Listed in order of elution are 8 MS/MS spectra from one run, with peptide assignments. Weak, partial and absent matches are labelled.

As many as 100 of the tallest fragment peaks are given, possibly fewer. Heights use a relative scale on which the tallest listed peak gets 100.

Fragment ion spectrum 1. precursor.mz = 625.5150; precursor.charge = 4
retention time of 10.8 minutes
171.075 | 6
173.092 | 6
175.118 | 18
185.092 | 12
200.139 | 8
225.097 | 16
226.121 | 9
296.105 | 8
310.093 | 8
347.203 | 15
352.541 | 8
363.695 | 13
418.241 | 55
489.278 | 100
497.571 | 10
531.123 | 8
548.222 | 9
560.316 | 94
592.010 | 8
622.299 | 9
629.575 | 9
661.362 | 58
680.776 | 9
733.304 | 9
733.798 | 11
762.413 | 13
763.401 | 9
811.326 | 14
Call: HSDS[Phospho]GSDSKHDATASSSTTAAATAR
Posterior probability: 15%
Other possibilities: HSDSGS[Phospho]DSKHDATASSSTTAAATAR [15%]; HSDSGSDS[Phospho]KHDATASSSTTAAATAR [15%]; HSDSGSDSKHDATAS[Phospho]SSTTAAATAR [10%]
Positional isomers that this scan does not fully resolve.
Precursor neutral mass: 2498.031 Da
Peak annotations under the best match:
m/z 489.278: y(5)
m/z 560.316: y(6)
m/z 661.362: y(7)
m/z 418.241: y(4)
m/z 175.118: y(1)
m/z 225.097: b(2)
m/z 347.203: y(3)
m/z 762.413: y(8)
m/z 733.304: b(15)-H3PO4++
m/z 173.092: AT internal

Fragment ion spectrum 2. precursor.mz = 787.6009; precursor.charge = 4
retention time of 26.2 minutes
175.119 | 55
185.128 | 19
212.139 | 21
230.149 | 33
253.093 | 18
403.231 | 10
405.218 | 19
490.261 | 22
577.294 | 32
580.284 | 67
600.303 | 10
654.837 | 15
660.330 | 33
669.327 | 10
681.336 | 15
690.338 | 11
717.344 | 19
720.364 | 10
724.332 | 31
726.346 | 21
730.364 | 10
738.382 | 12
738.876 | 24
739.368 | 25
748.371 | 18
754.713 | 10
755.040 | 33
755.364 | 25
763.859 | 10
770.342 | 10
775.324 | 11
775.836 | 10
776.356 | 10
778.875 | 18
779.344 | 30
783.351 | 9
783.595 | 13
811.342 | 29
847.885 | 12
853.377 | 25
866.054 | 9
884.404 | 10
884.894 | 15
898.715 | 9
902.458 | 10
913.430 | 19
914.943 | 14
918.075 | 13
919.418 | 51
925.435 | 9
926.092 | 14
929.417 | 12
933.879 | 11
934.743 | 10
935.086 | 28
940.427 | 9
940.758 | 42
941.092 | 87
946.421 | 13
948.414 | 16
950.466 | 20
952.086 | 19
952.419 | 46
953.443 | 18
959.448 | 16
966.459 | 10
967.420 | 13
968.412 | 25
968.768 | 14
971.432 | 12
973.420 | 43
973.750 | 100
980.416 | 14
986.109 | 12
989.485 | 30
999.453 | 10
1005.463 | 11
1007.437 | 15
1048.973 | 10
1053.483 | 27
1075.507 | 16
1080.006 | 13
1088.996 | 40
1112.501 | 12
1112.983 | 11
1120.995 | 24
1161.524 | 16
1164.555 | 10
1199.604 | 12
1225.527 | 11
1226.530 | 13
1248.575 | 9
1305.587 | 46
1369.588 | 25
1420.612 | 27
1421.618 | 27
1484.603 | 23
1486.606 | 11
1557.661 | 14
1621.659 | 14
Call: KTPEGRAS[Phospho]PALGSGHHDGSGDSLEM[Oxidation]SSLDR
Posterior probability: 90%
Other possibilities: KT[Phospho]PEGRASPALGSGHHDGSGDSLEM[Oxidation]SSLDR [5%]
Positional isomers that this scan does not fully resolve.
PTMs: phosphorylation on S8 and oxidation on M25
Molecular formula: C123H200N41O52PS
Precursor mass error: +0.7 ppm
Precursor neutral mass: 3146.374 Da
Residues whose order the peaks leave open: K1-T2, P3-S8, P9-A10, G12-H15, G18-S19, G20-D21, L28-D29
Peak annotations under the best match:
m/z 973.750: y(28)+++ 13C
m/z 175.119: y(1)
m/z 1305.587: y(13)-CH4SO
m/z 973.420: y(28)+++
m/z 1088.996: y(22)-CH4SO++
m/z 230.149: b(2)
m/z 660.330: y(6)-CH4SO
m/z 577.294: y(5)
m/z 724.332: y(6)
m/z 989.485: y(9)-CH4SO
m/z 779.344: y(15)-CH4SO++
m/z 811.342: y(15)++
m/z 1420.612: b(28)-H2O++
m/z 1053.483: y(9)
m/z 853.377: y(7)
m/z 1369.588: y(13)
m/z 1120.995: y(22)++
m/z 1484.603: y(14)
m/z 490.261: y(4)
m/z 212.139: b(2)-H2O
m/z 405.218: b(8)-H3PO4++
m/z 1075.507: b(10)
m/z 948.414: y(19)-CH4SO++
m/z 980.416: y(19)++
m/z 1621.659: y(15)
m/z 783.595: parent-NH3++++ 13C
m/z 1226.530: y(11) 13C
m/z 1112.501: y(22)-NH3++
m/z 1225.527: y(11)
m/z 763.859: b(15)++
m/z 902.458: y(8)-CH4SO
m/z 403.231: y(3)
m/z 966.459: y(8)
m/z 783.351: parent-NH3++++
m/z 1248.575: y(12)-CH4SO

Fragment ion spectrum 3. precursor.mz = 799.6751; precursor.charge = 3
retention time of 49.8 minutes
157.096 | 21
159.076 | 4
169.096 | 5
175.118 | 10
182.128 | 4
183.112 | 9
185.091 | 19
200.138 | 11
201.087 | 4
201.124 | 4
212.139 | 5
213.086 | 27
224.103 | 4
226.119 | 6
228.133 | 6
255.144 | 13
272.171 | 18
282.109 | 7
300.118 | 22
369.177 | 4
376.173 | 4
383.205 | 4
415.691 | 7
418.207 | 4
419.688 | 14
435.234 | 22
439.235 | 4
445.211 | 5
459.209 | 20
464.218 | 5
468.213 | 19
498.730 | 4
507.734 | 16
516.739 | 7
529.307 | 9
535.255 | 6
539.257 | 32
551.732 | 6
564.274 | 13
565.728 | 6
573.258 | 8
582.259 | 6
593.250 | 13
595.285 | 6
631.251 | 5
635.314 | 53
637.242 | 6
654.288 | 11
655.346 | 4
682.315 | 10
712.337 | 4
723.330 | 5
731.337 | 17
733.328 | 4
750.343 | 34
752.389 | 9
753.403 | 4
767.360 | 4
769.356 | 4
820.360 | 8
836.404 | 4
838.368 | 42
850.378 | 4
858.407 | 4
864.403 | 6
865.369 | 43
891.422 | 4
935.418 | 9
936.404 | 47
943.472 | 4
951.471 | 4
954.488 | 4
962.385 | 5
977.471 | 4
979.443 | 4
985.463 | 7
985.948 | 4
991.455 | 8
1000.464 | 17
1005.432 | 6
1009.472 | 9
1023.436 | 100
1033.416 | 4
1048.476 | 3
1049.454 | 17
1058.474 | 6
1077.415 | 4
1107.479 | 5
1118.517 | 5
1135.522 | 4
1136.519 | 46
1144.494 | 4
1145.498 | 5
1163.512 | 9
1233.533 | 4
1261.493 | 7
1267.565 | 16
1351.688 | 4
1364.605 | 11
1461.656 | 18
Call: SPDPERSS[Phospho]PPMLSADDAEYPR
Posterior probability: 90%
Other possibilities: SPDPERS[Phospho]SPPMLSADDAEYPR [10%]
Positional isomers that this scan does not fully resolve.
PTMs: phosphorylation on S8
Molecular formula: C97H150N27O40PS
Precursor mass error: +1.8 ppm
Taxon: Mus musculus
Precursor neutral mass: 2396.003 Da
Residues whose order the peaks leave open: S1-P2, P4-R6
Peak annotations under the best match:
m/z 1023.436: y(9)
m/z 635.314: y(5)
m/z 936.404: y(8)
m/z 1136.519: y(10)
m/z 865.369: y(7)
m/z 838.368: b(8)-H3PO4
m/z 750.343: y(6)
m/z 213.086: PD internal
m/z 300.118: b(3)
m/z 435.234: y(3)
m/z 157.096: a(2)
m/z 185.091: b(2)
m/z 468.213: b(9)-H3PO4++
m/z 272.171: y(2)
m/z 1461.656: y(13)
m/z 1000.464: y(18)-H3PO4++
m/z 1049.454: y(18)++
m/z 731.337: y(13)++
m/z 1267.565: y(11)
m/z 419.688: b(8)-H3PO4++
m/z 564.274: y(4)
m/z 255.144: y(2)-NH3
m/z 1364.605: y(12)
m/z 175.118: y(1)
m/z 682.315: b(6)
m/z 183.112: LS-H2O internal
m/z 935.418: b(9)-H3PO4
m/z 1163.512: b(11)-H3PO4
m/z 282.109: b(3)-H2O
m/z 1261.493: b(11)
m/z 516.739: b(10)-H3PO4++
m/z 1005.432: y(9)-H2O
m/z 595.285: PDPER internal
m/z 565.728: b(10)++
m/z 582.259: b(11)-H3PO4++
m/z 1118.517: y(10)-H2O
m/z 631.251: b(11)++
m/z 201.124: LS internal
m/z 376.173: b(7)-H2O++
m/z 201.087: AE internal
m/z 769.356: b(7)
m/z 159.076: SA internal
m/z 383.205: PER internal
m/z 418.207: y(3)-NH3
m/z 439.235: PPML internal

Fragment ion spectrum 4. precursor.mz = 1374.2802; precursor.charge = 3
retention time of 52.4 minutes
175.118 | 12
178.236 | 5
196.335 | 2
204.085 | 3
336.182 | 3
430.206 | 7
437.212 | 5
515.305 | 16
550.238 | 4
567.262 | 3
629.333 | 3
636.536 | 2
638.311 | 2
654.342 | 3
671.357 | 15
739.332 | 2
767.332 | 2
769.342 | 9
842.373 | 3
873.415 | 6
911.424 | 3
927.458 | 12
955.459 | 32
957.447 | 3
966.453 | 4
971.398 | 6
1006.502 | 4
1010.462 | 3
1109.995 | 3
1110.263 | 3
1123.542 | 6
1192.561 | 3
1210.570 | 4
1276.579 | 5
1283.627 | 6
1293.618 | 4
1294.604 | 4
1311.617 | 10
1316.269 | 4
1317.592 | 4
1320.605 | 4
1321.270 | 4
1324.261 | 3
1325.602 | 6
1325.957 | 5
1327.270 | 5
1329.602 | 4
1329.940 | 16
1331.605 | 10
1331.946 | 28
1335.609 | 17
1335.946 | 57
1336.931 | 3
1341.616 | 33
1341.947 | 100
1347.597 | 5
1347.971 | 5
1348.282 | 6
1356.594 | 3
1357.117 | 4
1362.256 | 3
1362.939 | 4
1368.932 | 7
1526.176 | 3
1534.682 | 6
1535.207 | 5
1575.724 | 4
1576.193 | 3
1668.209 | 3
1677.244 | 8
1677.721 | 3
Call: SRGEHSSTLPASTPSYTSGTSPTSLSSLEEDSDSS[Phospho]PSRR
Posterior probability: 75%
Other possibilities: SRGEHSSTLPASTPSYTSGTSPTSLSSLEEDSDS[Phospho]SPSRR [10%]
Positional isomers that this scan does not fully resolve.
Taxon: Mus musculus
Precursor neutral mass: 4119.819 Da
Peak annotations under the best match:
m/z 1341.947: parent-H3PO4+++ 13C
m/z 1341.616: parent-H3PO4+++
m/z 955.459: b(9)
m/z 515.305: y(4)
m/z 671.357: y(6)-H3PO4
m/z 927.458: a(9)
m/z 175.118: y(1)
m/z 1311.617: b(13)
m/z 769.342: y(6)
m/z 430.206: b(4)
m/z 971.398: y(8)
m/z 1283.627: a(13)
m/z 1534.682: y(30)-H3PO4++
m/z 1123.542: b(11)
m/z 873.415: y(8)-H3PO4
m/z 437.212: y(8)-H3PO4++
m/z 1294.604: b(13)-NH3
m/z 1575.724: b(31)++
m/z 966.453: y(18)-H3PO4++
m/z 1210.570: b(12)
m/z 550.238: b(5)-NH3
m/z 1293.618: b(13)-H2O
m/z 1668.209: b(33)-NH3++
m/z 1526.176: y(29)-H2O++
m/z 842.373: b(8)
m/z 567.262: b(5)
m/z 1356.594: y(26)-H3PO4++
m/z 336.182: y(6)-H3PO4++
m/z 1192.561: b(12)-H2O
m/z 767.332: y(14)-H3PO4++

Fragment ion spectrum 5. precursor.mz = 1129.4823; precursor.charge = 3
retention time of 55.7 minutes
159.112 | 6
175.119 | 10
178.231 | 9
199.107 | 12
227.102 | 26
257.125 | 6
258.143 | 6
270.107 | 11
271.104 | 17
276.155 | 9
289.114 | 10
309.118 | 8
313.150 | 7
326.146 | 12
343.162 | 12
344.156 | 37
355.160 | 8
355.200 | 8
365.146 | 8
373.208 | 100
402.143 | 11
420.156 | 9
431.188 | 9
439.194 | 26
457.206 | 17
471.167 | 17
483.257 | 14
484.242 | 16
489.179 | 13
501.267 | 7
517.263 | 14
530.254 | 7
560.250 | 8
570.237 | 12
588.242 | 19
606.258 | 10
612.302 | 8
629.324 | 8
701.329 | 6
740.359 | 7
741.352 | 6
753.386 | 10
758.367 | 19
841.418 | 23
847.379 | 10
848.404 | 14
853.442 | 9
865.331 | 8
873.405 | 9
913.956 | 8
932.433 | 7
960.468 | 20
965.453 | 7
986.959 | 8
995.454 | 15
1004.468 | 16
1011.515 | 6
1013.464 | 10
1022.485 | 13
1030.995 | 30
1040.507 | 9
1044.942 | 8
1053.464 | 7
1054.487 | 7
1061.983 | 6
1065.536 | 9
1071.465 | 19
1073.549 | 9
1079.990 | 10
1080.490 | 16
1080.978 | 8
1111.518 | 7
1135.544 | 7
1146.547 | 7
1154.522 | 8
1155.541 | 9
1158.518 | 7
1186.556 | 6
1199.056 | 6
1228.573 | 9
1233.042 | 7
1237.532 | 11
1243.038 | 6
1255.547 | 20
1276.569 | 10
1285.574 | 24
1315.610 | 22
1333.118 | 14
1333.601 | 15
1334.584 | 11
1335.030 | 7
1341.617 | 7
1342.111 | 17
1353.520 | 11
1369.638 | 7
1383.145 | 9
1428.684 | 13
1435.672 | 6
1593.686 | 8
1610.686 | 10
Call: SGSGMSVISSSSVDQRLPEEPSS[Phospho]EDEQQPEK
Posterior probability: 75%
Other possibilities: SGSGMSVISSSSVDQRLPEEPS[Phospho]SEDEQQPEK [15%]
Positional isomers that this scan does not fully resolve.
Taxon: Mus musculus
Precursor neutral mass: 3385.425 Da
Peak annotations under the best match:
m/z 373.208: y(3)
m/z 1285.574: y(23)-H3PO4++
m/z 1255.547: y(11)-H3PO4
m/z 588.242: b(7)-H2O
m/z 758.367: y(6)
m/z 1071.465: y(9)-H3PO4
m/z 1342.111: y(24)-H3PO4++
m/z 271.104: b(4)-H2O
m/z 1004.468: y(17)-H3PO4++
m/z 484.242: y(4)-NH3
m/z 483.257: y(4)-H2O
m/z 489.179: b(6)-H2O
m/z 343.162: VDQ internal
m/z 402.143: b(5)-H2O
m/z 1353.520: y(11)
m/z 1610.686: y(14)-H3PO4
m/z 606.258: b(7)
m/z 289.114: b(4)
m/z 276.155: y(2)
m/z 873.405: y(7)
m/z 420.156: b(5)
m/z 355.200: y(3)-H2O
m/z 629.324: y(5)
m/z 355.160: QPE internal
m/z 612.302: y(5)-NH3
m/z 1044.942: y(17)-NH3++
m/z 501.267: y(4)
m/z 1111.518: y(19)-H3PO4++
m/z 740.359: y(6)-H2O
m/z 1053.464: y(17)++
m/z 701.329: b(8)-H2O
m/z 1061.983: y(18)-H3PO4++
m/z 258.143: y(2)-H2O

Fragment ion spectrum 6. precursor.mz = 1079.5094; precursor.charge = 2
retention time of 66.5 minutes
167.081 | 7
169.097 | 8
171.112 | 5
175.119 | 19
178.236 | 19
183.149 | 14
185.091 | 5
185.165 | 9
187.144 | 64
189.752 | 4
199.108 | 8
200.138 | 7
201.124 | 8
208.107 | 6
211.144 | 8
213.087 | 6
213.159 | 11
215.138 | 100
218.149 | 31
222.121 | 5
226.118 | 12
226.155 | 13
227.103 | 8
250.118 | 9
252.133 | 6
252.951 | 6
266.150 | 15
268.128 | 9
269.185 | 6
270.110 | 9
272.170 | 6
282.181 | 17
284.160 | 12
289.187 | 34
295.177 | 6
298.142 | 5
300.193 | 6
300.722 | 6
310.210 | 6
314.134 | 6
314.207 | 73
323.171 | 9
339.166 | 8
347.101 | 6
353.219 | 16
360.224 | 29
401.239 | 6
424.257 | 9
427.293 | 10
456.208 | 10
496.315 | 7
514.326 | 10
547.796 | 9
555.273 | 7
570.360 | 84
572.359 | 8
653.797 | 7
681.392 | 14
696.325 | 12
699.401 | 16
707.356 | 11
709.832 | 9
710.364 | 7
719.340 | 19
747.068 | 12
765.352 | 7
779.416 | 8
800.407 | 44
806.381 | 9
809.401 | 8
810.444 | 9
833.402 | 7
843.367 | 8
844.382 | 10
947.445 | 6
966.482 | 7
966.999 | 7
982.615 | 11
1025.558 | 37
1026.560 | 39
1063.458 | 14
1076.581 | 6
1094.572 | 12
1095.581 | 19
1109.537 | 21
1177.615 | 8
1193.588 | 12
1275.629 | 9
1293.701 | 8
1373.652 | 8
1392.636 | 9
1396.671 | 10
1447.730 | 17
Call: TLVLSSS[Phospho]PTS[Phospho]PTQEPLAAAK
Posterior probability: 75%
Other possibilities: TLVLSS[Phospho]SPTS[Phospho]PTQEPLAAAK [15%]
Positional isomers that this scan does not fully resolve.
Taxon: Mus musculus
Precursor neutral mass: 2157.004 Da
Peak annotations under the best match:
m/z 215.138: b(2)
m/z 570.360: y(6)
m/z 314.207: b(3)
m/z 187.144: a(2)
m/z 1026.560: y(10) 13C
m/z 1025.558: y(10)
m/z 289.187: y(3)
m/z 218.149: y(2)
m/z 360.224: y(4)
m/z 282.181: PLA internal
m/z 353.219: PLAA internal
m/z 699.401: y(7)
m/z 681.392: y(7)-H2O
m/z 183.149: PL-CO internal
m/z 1094.572: y(11)-H3PO4
m/z 213.159: LV internal
m/z 456.208: PTQE internal
m/z 514.326: b(5)
m/z 427.293: b(4)
m/z 424.257: PLAAA internal
m/z 185.165: LV-CO internal
m/z 810.444: y(8)-NH3
m/z 547.796: y(11)-H3PO4++
m/z 227.103: EP internal
m/z 199.108: PT internal
m/z 211.144: PL internal
m/z 201.124: y(2)-NH3
m/z 200.138: y(2)-H2O
m/z 496.315: b(5)-H2O
m/z 300.193: VLS internal
m/z 171.112: PT-CO internal

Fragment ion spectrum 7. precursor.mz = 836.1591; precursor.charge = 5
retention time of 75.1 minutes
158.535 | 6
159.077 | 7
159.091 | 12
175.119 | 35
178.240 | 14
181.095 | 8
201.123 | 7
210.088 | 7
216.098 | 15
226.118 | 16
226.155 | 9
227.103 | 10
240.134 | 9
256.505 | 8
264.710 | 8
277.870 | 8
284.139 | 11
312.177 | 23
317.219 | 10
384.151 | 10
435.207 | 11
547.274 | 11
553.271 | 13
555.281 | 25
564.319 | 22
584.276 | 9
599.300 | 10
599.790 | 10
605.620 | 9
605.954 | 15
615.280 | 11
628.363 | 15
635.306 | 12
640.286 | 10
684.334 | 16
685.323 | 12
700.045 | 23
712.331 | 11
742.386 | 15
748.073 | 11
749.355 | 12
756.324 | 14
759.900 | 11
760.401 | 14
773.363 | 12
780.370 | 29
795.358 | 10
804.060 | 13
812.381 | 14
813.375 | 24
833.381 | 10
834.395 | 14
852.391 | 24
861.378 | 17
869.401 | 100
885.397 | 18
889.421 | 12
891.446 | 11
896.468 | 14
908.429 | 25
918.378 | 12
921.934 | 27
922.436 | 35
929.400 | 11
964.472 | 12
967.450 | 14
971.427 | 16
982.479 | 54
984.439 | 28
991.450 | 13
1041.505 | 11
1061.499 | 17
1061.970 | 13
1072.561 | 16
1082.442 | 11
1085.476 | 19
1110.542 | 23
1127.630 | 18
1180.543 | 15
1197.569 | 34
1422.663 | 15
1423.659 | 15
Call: SAS[Phospho]QDRLEDVTTHHPWPC[Carbamidomethyl]S[Phospho]TSQDALSQLGQEGWHR
Posterior probability: 30%
Other possibilities: SAS[Phospho]QDRLEDVTTHHPWPC[Carbamidomethyl]STS[Phospho]QDALSQLGQEGWHR [25%]; SAS[Phospho]QDRLEDVTTHHPWPC[Carbamidomethyl]ST[Phospho]SQDALSQLGQEGWHR [15%]
Positional isomers that this scan does not fully resolve.
Precursor neutral mass: 4175.759 Da
Peak annotations under the best match:
m/z 869.401: y(7)
m/z 982.479: y(8)
m/z 175.119: y(1)
m/z 922.436: b(16)-H3PO4++ 13C
m/z 1197.569: y(10)
m/z 780.370: b(14)-H3PO4++
m/z 984.439: b(9)-H3PO4
m/z 921.934: b(16)-H3PO4++
m/z 555.281: y(4)
m/z 852.391: y(7)-NH3
m/z 312.177: y(2)
m/z 1110.542: y(9)
m/z 684.334: y(5)
m/z 1423.659: b(13)-H3PO4 13C
m/z 1422.663: b(13)-H3PO4
m/z 1180.543: y(10)-NH3
m/z 812.381: y(6)
m/z 964.472: y(8)-H2O
m/z 159.091: Imm-W
m/z 435.207: y(7)++
m/z 599.300: y(10)++
m/z 795.358: y(6)-NH3
m/z 159.077: b(2)

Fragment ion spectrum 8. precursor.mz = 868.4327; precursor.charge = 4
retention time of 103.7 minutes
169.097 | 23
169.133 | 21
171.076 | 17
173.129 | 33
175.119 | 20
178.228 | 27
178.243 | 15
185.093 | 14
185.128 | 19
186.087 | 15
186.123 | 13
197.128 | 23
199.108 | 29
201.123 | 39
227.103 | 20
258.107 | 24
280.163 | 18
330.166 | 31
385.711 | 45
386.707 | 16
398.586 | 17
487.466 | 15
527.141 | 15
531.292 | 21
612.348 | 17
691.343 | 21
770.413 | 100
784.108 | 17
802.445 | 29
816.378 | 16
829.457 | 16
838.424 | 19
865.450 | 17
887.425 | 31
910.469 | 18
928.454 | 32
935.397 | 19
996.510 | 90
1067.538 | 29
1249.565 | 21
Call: SLEQLDELITDLVIDSRS[Phospho]PAQAPEPAAEGLGR
Posterior probability: 75%
Other possibilities: SLEQLDELITDLVIDS[Phospho]RSPAQAPEPAAEGLGR [15%]
Positional isomers that this scan does not fully resolve.
Taxon: Mus musculus
Precursor neutral mass: 3469.702 Da
Peak annotations under the best match:
m/z 770.413: y(8)
m/z 996.510: y(10)
m/z 385.711: y(8)++
m/z 201.123: b(2)
m/z 173.129: a(2)
m/z 928.454: b(8)
m/z 887.425: y(17)++
m/z 330.166: b(3)
m/z 1067.538: y(11)
m/z 199.108: PE-CO internal
m/z 258.107: EQ internal
m/z 169.097: PA internal
m/z 531.292: y(5)
m/z 175.119: y(1)
m/z 227.103: PE internal
m/z 838.424: y(17)-H3PO4++

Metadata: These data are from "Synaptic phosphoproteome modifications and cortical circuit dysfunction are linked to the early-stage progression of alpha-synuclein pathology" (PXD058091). Sampled organism(s): Mus musculus. Recorded for this sample: strain: C57; material: sensorimotor cortex homogenate; treatment: alpha-synuclein preformed fibrils; time: 3 months post-injection; extract: phosphopeptide enrichment (PolyMAC). The digesting enzyme was trypsin. Instrument used: Orbitrap Fusion Lumos. Fragmentation used: HCD.